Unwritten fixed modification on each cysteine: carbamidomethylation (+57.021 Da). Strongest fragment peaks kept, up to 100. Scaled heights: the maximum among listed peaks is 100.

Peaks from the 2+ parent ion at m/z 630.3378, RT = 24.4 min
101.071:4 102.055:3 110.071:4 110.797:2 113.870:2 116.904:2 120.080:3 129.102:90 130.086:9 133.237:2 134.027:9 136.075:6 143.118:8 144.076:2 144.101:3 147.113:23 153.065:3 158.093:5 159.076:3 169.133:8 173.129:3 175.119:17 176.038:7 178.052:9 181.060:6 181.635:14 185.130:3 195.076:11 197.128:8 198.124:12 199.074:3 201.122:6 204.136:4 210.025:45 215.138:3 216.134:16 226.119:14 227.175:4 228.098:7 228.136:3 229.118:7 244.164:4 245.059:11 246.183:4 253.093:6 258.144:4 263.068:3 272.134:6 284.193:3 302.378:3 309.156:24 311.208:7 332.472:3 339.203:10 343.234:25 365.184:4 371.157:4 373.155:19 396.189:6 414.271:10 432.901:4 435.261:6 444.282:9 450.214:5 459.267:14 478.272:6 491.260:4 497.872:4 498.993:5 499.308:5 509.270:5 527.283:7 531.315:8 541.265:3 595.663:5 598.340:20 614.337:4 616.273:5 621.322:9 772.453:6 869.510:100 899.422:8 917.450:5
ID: (fo)-M(ox)SKPGAISTPVK
Certainty: 80%
Other possibilities: M(ox)S(fo)KPGAISTPVK, 10%
The doubt is over which residue is modified.
Peak assignments (first sequence):
129.102	y1-H2O
130.086	y1-NH3
147.113	y1
176.038	b1
199.074	b2-CH4SO
226.119	int PGA
245.059	b2-H2O
246.183	y2
263.068	b2
339.203	int PGAI
343.234	y3
365.184	b7^2+
373.155	b3-H2O
435.261	y9^2+
444.282	y4
450.214	b9-H2O^2+
499.308	y10^2+
527.283	int PGAIST
531.315	y5
598.340	prec-CH4SO^2+
616.273	b6
621.322	prec-H2O^2+
772.453	y8
869.510	y9
899.422	b9-H2O
917.450	b9

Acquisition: The biological source of the sample is Mus musculus. Conditions of this sample: material: keratinocytes; genotype: Cre-inducible TurboID-MAP3K1 transgenic. The proteins underwent trypsin digestion. Instrument and fragmentation method: Orbitrap Eclipse, HCD.